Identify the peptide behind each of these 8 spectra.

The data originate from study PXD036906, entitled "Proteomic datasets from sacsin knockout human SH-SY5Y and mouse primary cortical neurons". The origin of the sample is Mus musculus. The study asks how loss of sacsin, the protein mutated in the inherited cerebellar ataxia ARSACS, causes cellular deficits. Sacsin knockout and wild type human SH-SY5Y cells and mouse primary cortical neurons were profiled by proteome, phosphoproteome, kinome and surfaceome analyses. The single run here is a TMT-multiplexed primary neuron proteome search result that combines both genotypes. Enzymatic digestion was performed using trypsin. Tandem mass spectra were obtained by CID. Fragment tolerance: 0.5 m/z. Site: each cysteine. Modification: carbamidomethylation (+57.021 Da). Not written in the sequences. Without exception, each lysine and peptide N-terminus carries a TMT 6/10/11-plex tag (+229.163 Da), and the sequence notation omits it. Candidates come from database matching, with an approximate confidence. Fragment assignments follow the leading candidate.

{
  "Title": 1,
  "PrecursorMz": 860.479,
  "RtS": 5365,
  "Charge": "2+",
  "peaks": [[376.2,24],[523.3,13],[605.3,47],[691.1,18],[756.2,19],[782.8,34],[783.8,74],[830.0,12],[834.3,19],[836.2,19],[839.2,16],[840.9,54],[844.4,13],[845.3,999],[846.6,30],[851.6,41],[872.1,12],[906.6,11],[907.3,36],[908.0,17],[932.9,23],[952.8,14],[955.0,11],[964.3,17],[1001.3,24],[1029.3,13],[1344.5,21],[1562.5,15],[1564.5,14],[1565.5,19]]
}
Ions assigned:
376.2	y1
691.1	y3
1001.3	a7
1029.3	b7
1344.5	b9
Leading candidate: GLNLECLWEK (probable)
PTMs: only the fixed ones
Bonds covered: 2 of 9
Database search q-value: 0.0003
From protein: Serine/threonine-protein kinase LMTK3 (Lmtk3, Q5XJV6)

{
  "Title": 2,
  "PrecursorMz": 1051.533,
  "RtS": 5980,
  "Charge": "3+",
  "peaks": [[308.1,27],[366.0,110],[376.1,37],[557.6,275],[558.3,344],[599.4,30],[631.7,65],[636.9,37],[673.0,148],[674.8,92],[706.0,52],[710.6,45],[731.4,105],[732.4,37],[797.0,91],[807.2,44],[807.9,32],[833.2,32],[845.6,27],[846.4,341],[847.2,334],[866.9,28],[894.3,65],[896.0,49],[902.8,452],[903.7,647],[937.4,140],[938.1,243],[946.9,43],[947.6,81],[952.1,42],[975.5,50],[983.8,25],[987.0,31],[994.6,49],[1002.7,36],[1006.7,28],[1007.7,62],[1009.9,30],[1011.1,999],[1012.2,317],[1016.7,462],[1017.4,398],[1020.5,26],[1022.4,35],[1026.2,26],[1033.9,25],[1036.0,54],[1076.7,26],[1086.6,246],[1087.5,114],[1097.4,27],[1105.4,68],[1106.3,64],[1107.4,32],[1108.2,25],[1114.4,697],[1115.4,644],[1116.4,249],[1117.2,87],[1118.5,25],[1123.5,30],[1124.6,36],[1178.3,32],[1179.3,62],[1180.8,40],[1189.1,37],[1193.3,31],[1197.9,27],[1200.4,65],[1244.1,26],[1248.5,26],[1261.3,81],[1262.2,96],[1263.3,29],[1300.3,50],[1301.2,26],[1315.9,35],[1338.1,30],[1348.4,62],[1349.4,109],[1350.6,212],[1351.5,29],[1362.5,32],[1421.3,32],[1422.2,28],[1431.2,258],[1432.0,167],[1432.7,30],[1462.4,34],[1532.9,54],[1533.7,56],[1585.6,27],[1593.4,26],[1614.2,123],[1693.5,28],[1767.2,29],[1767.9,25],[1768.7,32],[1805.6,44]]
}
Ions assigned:
376.1	y1
558.3	y8²⁺
674.8	y10²⁺
731.4	y11²⁺
797.0	b12²⁺
846.4	b13²⁺
866.9	y14²⁺
902.8	b14²⁺
937.4	b15-H2O²⁺
1006.7	b6
1011.1	b16-H2O²⁺
1017.4	y7
1114.4	y8
Leading candidate: ENYPCLVDAEGDVISFPPITNSEK (probable)
PTMs: only the fixed ones
Bonds covered: 8 of 23
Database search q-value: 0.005
From protein: Leucine-rich repeat-containing protein 47 (Lrrc47, Q505F5)

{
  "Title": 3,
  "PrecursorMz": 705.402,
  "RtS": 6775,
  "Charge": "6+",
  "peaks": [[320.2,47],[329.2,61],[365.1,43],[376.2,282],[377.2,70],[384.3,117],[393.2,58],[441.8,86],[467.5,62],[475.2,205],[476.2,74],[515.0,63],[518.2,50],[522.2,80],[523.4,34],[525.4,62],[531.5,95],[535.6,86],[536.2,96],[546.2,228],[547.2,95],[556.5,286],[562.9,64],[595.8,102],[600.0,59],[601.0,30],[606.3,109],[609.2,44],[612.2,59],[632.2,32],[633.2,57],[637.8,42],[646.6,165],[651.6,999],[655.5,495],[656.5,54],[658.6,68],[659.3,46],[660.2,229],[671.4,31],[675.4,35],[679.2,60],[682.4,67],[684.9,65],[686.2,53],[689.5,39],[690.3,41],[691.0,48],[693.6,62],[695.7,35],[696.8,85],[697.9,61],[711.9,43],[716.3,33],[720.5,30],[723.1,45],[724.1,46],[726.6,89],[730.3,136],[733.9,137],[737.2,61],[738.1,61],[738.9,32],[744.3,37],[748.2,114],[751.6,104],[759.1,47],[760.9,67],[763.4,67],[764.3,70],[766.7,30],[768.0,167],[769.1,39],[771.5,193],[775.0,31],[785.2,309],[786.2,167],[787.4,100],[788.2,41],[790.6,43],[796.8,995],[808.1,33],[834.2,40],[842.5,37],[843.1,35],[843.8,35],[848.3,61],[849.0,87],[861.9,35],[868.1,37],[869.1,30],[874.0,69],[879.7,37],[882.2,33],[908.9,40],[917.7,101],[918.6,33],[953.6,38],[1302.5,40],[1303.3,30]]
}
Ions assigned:
376.2	y1
377.2	y1 M+1
441.8	b7²⁺
475.2	y2
476.2	y2 M+1
546.2	y3
547.2	y3 M+1
556.5	b4
748.2	y13²⁺
771.5	y6-H2O
785.2	b6
786.2	b6 M+1
796.8	y14²⁺
Leading candidate: ASPATQPPPLLPPSTPGPDATVVGSAPTPLLPPSATAAVK (probable)
PTMs: only the fixed ones
Bonds covered: 8 of 39
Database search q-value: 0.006
From protein: KH domain-containing, RNA-binding, signal transduction-associated protein 1 (Khdrbs1, Q60749)

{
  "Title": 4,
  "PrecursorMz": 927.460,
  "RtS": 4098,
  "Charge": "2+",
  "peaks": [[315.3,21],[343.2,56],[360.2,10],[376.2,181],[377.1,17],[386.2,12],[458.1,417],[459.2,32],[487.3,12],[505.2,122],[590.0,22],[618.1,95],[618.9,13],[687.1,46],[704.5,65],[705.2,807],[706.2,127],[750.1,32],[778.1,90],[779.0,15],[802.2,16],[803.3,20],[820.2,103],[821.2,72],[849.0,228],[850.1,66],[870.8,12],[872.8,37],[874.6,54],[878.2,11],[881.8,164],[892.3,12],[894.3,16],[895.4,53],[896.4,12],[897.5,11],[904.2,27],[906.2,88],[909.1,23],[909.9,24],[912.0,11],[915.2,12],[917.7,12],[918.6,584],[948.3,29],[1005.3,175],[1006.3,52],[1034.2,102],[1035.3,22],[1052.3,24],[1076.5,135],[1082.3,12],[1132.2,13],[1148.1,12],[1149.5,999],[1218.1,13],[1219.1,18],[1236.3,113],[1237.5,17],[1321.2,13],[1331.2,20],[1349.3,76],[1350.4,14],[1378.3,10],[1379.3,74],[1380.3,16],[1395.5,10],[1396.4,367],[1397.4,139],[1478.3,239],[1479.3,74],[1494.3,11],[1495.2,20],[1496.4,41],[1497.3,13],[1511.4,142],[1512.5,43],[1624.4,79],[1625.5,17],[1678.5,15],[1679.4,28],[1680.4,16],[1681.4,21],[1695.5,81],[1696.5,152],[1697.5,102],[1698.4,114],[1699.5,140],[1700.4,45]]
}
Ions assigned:
343.2	b1
376.2	y1
377.1	y1 M+1
458.1	b2
459.2	b2 M+1
505.2	y2
590.0	a3
618.1	b3 or y3
687.1	y4-H2O
705.2	y4
706.2	y4 M+1
750.1	a4
778.1	b4
779.0	b4 M+1
820.2	y5
849.0	b5
850.1	b5 M+1
906.2	b6
918.6	prec-H2O²⁺
948.3	y6
1005.3	y7
1006.3	y7 M+1
1034.2	b7
1035.3	b7 M+1
1076.5	y8
1236.3	y9
1237.5	y9 M+1
1349.3	b10
1350.4	b10 M+1
1379.3	y10-NH3
1380.3	y10-NH3 M+1
1396.4	y10
1397.4	y10 M+1
1478.3	b11
1479.3	b11 M+1
1511.4	y11
1512.5	y11 M+1
Leading candidate: LDCCAGQDSLEK (confident)
PTMs: only the fixed ones
Bonds covered: 10 of 11
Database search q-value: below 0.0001
From protein: Secernin-1 (Scrn1, Q9CZC8)

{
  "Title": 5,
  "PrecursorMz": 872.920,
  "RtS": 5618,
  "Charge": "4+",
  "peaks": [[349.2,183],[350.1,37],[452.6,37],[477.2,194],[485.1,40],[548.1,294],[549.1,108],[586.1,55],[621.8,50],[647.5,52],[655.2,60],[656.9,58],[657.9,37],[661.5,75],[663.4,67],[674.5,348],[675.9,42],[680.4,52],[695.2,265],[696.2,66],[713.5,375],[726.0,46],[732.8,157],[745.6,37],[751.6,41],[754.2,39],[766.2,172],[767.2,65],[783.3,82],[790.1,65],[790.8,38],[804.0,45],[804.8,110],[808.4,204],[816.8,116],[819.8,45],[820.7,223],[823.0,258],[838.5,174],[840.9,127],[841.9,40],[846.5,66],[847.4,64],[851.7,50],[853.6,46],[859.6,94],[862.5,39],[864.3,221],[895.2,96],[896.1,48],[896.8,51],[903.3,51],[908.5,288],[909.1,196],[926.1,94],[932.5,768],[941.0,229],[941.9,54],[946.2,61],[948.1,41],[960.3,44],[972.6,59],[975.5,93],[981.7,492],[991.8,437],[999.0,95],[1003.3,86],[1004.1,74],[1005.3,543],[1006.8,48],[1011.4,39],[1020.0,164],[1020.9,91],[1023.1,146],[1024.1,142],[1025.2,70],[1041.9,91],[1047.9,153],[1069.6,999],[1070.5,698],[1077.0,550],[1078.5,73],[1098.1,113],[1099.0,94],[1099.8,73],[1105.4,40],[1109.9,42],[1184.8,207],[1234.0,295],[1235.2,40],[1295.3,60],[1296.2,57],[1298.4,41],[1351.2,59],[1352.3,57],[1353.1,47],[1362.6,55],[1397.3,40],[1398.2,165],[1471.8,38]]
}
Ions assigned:
349.2	y3
350.1	y3 M+1
477.2	y4
548.1	y5
549.1	y5 M+1
695.2	y6
696.2	y6 M+1
766.2	y7
767.2	y7 M+1
783.3	b13²⁺
804.8	y16²⁺
840.9	b14²⁺
895.2	y8
896.1	y8 M+1
941.0	b16²⁺
981.7	y28³⁺
991.8	b17²⁺
1005.3	y29³⁺ or y9-H2O
1020.0	b18²⁺
1069.6	b19²⁺
1098.1	b20²⁺
1105.4	y10-NH3
1234.0	b23²⁺
Leading candidate: SASACPTPTHTPQDSLTGVGGDVQEAFAQSSR (confident)
PTMs: only the fixed ones
Bonds covered: 15 of 31
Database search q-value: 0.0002
From protein: Dystrobrevin alpha (Dtna, Q9D2N4)

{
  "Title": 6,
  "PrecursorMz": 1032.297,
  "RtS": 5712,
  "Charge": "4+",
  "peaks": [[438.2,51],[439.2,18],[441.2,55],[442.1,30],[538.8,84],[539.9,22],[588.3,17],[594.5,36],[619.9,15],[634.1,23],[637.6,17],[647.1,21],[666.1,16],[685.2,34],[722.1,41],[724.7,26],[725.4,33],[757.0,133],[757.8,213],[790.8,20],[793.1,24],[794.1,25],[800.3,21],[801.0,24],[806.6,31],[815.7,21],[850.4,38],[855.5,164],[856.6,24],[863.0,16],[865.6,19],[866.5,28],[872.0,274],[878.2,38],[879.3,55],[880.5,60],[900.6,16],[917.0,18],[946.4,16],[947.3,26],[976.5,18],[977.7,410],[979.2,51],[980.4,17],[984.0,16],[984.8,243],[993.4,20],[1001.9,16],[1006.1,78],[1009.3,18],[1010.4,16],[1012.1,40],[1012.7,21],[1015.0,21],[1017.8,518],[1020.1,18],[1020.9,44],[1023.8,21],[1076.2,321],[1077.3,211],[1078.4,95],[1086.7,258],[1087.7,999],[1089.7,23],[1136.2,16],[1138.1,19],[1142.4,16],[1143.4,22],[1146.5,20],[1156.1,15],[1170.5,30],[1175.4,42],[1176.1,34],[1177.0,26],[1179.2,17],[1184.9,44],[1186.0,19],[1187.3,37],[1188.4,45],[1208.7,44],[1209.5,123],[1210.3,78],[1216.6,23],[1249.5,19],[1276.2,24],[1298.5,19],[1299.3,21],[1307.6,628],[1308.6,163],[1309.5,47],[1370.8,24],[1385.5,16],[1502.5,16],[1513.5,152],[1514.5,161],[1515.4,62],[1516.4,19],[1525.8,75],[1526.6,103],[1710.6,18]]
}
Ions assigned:
441.2	b3-H2O
538.8	y7²⁺
757.8	y11²⁺
850.4	y5
855.5	y13²⁺
977.7	y15²⁺
1076.2	y7
1077.3	y7 M+1
1184.9	y17²⁺
1209.5	b18²⁺
1307.6	b20²⁺
1525.8	b24²⁺
Leading candidate: AASAFFTYVSLNQEGKPM[Oxidation]PVPQLVPETEDEK (probable)
PTMs: oxidation on M18
Bonds covered: 6 of 30
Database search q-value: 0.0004
From protein: Cytosolic acyl coenzyme A thioester hydrolase (Acot7, Q91V12)

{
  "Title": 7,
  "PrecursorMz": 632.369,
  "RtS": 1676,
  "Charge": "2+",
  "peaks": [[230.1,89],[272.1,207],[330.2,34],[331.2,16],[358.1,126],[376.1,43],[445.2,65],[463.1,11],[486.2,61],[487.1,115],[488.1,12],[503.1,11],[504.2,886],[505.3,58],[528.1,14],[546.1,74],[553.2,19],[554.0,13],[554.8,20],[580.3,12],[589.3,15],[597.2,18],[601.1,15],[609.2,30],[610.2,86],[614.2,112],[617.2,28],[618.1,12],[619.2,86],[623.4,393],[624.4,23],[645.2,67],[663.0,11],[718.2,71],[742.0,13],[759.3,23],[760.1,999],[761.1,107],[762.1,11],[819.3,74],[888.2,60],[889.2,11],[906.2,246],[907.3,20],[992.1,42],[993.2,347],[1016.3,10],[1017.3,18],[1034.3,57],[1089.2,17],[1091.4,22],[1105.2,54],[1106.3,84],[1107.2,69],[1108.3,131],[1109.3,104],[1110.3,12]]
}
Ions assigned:
330.2	a1
358.1	b1
376.1	y1
445.2	b2
486.2	y2-H2O
487.1	y2-NH3
488.1	y2-NH3 M+1
504.2	y2
505.3	y2 M+1
546.1	b3
617.2	a4
619.2	y3
623.4	prec-H2O²⁺
645.2	b4
718.2	y4
760.1	b5
761.1	b5 M+1
819.3	y5
906.2	y6
907.3	y6 M+1
Leading candidate: QSTVDQK (confident)
PTMs: only the fixed ones
Bonds covered: 6 of 6
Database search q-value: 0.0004

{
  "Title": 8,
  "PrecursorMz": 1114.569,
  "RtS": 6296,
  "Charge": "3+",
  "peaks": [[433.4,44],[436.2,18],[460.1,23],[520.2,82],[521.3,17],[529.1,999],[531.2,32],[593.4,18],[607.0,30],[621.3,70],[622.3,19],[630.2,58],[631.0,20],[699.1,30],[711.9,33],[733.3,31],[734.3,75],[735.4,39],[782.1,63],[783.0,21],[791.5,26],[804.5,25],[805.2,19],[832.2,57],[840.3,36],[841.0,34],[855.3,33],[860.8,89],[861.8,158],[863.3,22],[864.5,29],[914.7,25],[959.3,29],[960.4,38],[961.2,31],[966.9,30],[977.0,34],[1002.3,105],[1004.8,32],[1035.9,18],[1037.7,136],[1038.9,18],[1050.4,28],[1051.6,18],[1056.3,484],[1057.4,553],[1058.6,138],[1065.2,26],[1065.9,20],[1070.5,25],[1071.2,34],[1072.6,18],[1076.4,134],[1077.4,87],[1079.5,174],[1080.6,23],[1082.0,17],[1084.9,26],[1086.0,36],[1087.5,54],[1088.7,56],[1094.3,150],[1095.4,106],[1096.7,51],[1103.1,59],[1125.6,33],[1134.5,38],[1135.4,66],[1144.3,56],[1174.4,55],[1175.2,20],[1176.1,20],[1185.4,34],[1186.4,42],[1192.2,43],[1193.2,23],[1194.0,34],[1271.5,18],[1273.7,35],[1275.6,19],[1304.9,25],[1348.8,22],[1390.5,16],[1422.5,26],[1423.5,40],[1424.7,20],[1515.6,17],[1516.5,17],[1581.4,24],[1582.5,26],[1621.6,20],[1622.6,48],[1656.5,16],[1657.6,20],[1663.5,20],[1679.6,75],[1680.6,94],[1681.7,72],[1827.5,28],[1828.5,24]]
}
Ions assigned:
460.1	b2
520.2	y3
521.3	y3 M+1
529.1	y9²⁺
531.2	b3
621.3	y4
622.3	y4 M+1
630.2	b4
631.0	b4 M+1
699.1	b5-H3PO4
734.3	y5
735.4	y5 M+1
791.5	b14-H3PO4²⁺
840.3	b14²⁺
959.3	y8
960.4	y17²⁺
1056.3	y9
1076.4	b8-H2O
1077.4	b8-H2O M+1
1079.5	b18²⁺
1094.3	b8 or b19-H3PO4²⁺
1422.5	b11
1679.6	b14
1680.6	b14 M+1
Leading candidate: TEAVS[Phospho]PTVSQLSAVFENSEPPGALTSGK (probable)
PTMs: phosphorylation on S5
Bonds covered: 11 of 27
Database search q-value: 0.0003
From protein: Neurabin-1 (Ppp1r9a, H3BJD6)